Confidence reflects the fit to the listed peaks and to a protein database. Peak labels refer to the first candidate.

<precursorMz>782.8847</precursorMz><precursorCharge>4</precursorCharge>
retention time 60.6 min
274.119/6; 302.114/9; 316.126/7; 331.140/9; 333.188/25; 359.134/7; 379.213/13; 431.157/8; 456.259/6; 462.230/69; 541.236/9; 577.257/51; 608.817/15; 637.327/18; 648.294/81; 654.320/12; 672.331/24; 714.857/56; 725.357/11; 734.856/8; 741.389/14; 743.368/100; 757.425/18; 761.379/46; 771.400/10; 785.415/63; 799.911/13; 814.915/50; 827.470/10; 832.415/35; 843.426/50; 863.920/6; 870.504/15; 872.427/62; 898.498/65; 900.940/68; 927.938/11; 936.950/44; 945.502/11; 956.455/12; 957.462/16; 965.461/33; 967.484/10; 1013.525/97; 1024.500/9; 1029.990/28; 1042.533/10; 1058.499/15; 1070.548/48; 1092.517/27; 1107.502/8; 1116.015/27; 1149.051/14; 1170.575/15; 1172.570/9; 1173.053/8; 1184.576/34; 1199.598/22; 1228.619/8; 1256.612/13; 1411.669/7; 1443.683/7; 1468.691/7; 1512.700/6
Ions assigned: 333.19 = y3, 462.23 = y4, 577.26 = y5, 648.29 = y6, 761.38 = y7, 832.42 = y8, 945.50 = y9, 637.33 = y11 2+, 743.37 = y13 2+, 799.91 = y14 2+, 843.43 = y15 2+, 900.94 = y16 2+, 965.46 = y17 2+, 1058.50 = y18 2+, 1116.02 = y19 2+, 1024.50 = y26 3+, 456.26 = b4, 672.33 = b6, 785.42 = b7, 898.50 = b8, 1013.53 = b9, 1199.60 = b10, 1443.68 = b12, 1092.52 = b18 2+, 1149.05 = b19 2+, 1184.58 = b20 2+, 956.46 = b25 3+, 1256.61 = y11-NH3, 1468.69 = y13-NH3, 734.86 = y13-NH3 2+, 1107.50 = y19-NH3 2+, 654.32 = b6-H2O, 1512.70 = b13-H2O, 757.43 = a7, 870.50 = a8, 274.12 = int(DW-CO), 302.11 = int(DW), 316.13 = int(WE), 431.16 = int(DWE), 541.24 = int(PDRD(+57.02)), 725.36 = int(PDRD(+57.02)LA)
Possible sequences:
  GELRDTILDWEDSLPDRD(+57.02)LALADEASR | 30%
  GELRDTILDWEDSLPD(+57.02)RDLALADEASR | 30%
  GELRDTILD(+57.02)WEDSLPDRDLALADEASR | 5%
  anything else | 35%
Observed mass: 3127.510 Da

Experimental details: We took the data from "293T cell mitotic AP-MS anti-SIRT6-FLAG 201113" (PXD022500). Organism(s): Homo sapiens. Sample details: strain: HEK293T; material: cells; treatment: paclitaxel (mitotic arrest); time: mitosis; medium: DMEM with 10% fetal bovine serum; extract: anti-FLAG immunoprecipitation, in-gel digest. The proteins had been digested by trypsin. Fragmentation: HCD; instrument: Q Exactive HF.